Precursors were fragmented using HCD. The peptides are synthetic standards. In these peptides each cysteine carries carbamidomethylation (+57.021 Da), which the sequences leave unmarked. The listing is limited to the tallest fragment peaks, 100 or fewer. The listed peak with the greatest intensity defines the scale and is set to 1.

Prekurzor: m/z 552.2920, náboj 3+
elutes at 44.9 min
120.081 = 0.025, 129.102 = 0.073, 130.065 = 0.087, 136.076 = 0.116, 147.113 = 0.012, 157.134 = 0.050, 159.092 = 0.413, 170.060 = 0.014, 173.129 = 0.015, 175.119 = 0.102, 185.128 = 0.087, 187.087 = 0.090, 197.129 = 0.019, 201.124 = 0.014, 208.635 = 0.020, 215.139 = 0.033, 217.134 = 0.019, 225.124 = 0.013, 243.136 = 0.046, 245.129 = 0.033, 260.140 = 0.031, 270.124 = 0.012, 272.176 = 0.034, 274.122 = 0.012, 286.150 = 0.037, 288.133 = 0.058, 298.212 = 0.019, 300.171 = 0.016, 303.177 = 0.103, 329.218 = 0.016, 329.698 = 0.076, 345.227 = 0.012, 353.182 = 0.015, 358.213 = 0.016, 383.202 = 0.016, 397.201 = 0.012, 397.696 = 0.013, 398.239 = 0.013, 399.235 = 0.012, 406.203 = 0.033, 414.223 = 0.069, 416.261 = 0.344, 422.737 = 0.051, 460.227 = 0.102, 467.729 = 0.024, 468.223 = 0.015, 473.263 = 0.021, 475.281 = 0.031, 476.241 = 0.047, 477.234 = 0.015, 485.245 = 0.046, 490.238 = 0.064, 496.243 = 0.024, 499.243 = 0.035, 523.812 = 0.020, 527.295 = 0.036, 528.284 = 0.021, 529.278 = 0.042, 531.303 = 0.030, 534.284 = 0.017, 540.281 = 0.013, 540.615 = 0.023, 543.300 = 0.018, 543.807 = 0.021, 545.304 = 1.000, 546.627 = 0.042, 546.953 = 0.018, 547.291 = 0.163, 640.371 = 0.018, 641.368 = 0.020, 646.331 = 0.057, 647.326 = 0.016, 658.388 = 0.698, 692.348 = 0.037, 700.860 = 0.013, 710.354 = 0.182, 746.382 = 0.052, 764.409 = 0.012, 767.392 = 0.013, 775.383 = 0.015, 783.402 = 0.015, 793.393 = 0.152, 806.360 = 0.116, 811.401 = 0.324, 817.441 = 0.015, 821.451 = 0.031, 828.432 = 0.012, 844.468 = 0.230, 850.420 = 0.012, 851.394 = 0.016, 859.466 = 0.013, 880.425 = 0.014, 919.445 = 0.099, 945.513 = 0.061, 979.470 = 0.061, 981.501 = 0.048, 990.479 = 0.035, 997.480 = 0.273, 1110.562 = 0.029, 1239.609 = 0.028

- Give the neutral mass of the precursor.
  1653.854 Da, where the mass equals 3 times (m/z − 1.00728).

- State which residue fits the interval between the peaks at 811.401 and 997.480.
  With a residue mass of 186.079, tryptophan (W) matches the gap of 186.079.

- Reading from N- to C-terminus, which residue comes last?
  R, that is, arginine.

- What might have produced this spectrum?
  KSLSMYTWLEIQR - very strong

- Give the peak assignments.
  imm. Y = 136.076, imm. W = 159.092, int(SL-CO) = 173.129, y1 = 175.119, int(SL) = 201.124, y3 2+ = 208.635, int(LE-CO) = 215.139, int(LE-H2O) = 225.124, int(LE) = 243.136, int(TW-CO) = 260.140, int(TW-H2O) = 270.124, int(WL-CO) = 272.176, y2-NH3 = 286.150, int(TW) = 288.133, int(WL) = 300.171, y2 = 303.177, b3 = 329.218, y5 2+ = 329.698, b7-H2O 2+ = 397.201, b4-H2O = 398.239, y3-NH3 = 399.235, b7 2+ = 406.203, y6-NH3 2+ = 414.223, y3 = 416.261, y6 2+ = 422.737, y7 2+ = 473.263, b8-H2O 2+ = 490.238, b8 2+ = 499.243, y4-H2O = 527.295, b5-H2O = 529.278, y4 = 545.304, b5 = 547.291, y5-H2O = 640.371, y5 = 658.388, b6-H2O = 692.348, b6 = 710.354, a7 = 783.402, b7-H2O = 793.393, b7 = 811.401, y6 = 844.468, y7 = 945.513, b8-H2O = 979.470, b8 = 997.480, b9 = 1110.562, b10 = 1239.609

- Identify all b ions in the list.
  b3, b5, b6, b7, b8, b9 and b10.